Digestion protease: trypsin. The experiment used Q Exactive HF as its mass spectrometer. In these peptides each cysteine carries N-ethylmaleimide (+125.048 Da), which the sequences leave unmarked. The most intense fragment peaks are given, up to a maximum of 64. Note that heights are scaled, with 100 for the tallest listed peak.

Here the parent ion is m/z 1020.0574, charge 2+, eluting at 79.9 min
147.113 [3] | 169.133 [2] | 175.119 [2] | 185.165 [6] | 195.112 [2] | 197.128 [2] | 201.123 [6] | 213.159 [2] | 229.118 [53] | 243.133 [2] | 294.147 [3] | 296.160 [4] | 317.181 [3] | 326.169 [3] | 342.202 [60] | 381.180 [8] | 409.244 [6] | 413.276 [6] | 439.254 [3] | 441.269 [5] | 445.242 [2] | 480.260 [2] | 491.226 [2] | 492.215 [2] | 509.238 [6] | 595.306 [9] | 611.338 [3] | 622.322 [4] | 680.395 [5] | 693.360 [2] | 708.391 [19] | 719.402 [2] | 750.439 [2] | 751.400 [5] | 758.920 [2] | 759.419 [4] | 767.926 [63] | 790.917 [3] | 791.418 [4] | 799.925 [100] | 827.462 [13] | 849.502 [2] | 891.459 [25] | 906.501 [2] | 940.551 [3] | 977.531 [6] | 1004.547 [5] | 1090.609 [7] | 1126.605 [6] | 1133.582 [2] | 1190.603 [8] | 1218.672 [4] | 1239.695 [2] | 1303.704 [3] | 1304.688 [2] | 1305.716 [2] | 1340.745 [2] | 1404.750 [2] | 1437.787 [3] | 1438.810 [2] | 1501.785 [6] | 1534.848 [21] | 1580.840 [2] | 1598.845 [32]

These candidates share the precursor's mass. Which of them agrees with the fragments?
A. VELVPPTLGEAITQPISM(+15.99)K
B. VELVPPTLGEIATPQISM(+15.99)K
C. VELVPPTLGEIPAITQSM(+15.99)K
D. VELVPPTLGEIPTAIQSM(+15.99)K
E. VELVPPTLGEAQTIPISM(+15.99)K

D, which is VELVPPTLGEIPTAIQSM(+15.99)K. The counts of b and y ions that match are 16 for A, 18 for B, 18 for C, 20 for D and 16 for E.

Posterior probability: 99%
Peak identities: 147.11 is y1 +K | 294.15 is y2 +M(+15.99) | 381.18 is y3 +S | 509.24 is y4 +Q | 622.32 is y5 +I | 693.36 is y6 +A | 891.46 is y8 +PT | 1004.55 is y9 +I | 1133.58 is y10 +E | 1190.60 is y11 +G | 1303.70 is y12 +L | 1404.75 is y13 +T | 1501.79 is y14 +P | 751.40 is y14²⁺ | 1598.85 is y15 +P | 799.93 is y15²⁺ | 229.12 is b2 +VE | 342.20 is b3 +L | 441.27 is b4 +V | 849.50 is b8 | 317.18 is y3-CH4SO | 445.24 is y4-CH4SO | 491.23 is y4-H2O | 492.22 is y4-NH3 | 827.46 is y8-CH4SO | 940.55 is y9-CH4SO | 1126.61 is y11-CH4SO | 1239.70 is y12-CH4SO | 1340.75 is y13-CH4SO | 1437.79 is y14-CH4SO | 719.40 is y14-CH4SO²⁺ | 1534.85 is y15-CH4SO | 1580.84 is y15-H2O | 767.93 is y15-CH4SO²⁺ | 790.92 is y15-H2O²⁺ | 791.42 is y15-NH3²⁺ | 201.12 is a2 | 413.28 is a4 | 169.13 is internal VP-CO | 185.17 is internal LV-CO | 195.11 is internal PP | 197.13 is internal VP | 213.16 is internal LV | 243.13 is internal EL | 296.16 is internal PPT | 409.24 is internal PPTL | 439.25 is internal ELVP | 595.31 is internal PPTLGE | 611.34 is internal PTLGEI